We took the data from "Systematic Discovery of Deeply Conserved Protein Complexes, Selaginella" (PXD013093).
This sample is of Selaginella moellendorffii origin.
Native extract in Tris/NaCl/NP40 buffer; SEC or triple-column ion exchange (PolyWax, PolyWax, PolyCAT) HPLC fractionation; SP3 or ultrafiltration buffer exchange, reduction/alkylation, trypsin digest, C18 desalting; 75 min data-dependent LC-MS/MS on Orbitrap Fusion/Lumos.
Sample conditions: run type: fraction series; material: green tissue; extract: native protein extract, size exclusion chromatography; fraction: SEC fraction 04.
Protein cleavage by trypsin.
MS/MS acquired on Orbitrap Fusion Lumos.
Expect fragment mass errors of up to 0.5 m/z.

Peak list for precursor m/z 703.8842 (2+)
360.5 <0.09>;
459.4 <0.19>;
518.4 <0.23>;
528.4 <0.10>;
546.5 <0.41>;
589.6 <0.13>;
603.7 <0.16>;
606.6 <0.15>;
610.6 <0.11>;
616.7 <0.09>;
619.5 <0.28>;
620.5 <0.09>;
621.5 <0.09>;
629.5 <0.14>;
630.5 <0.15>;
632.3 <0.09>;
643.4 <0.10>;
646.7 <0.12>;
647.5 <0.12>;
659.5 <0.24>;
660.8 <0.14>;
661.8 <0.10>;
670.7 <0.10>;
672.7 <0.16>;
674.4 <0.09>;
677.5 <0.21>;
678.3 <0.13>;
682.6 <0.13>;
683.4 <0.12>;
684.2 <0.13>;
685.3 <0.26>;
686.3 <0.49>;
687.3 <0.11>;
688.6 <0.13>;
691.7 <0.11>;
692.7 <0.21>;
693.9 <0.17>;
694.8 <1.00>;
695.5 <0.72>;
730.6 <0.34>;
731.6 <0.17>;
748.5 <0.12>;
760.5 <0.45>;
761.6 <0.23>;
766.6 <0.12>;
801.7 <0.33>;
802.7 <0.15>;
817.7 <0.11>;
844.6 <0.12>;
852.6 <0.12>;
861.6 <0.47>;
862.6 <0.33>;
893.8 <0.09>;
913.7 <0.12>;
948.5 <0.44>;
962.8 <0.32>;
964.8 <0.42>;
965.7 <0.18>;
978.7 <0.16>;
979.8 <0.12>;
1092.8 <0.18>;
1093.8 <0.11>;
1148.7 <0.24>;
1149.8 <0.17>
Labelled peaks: y4 (459.4) | y5 +S (546.5) | y6 +L (659.5) | y7 +A (730.6) | y8 +A (801.7) | y9 +Y (964.8) | y10 +Q (1092.8) | y11++ +L (603.7) | b5 (606.6) | b6 +A (677.5) | b7 +A (748.5) | b8 +L (861.6) | b9 +S (948.5) | b8-NH3 (844.6) | parent-H2O++ (694.8) | y7 M+1 (731.6) | y8 M+1 (802.7) | b8 M+1 (862.6) | y9 M+1 (965.7) | y10 M+1 (1093.8)
Top hit: SNLQYAALSALQK
Certainty: 99%
Mods: none
Calculated mass: 1405.7565 Da
Mass error: -1.9 ppm
Intensity explained: 43%
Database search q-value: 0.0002
Neutral mass: 1405.754 Da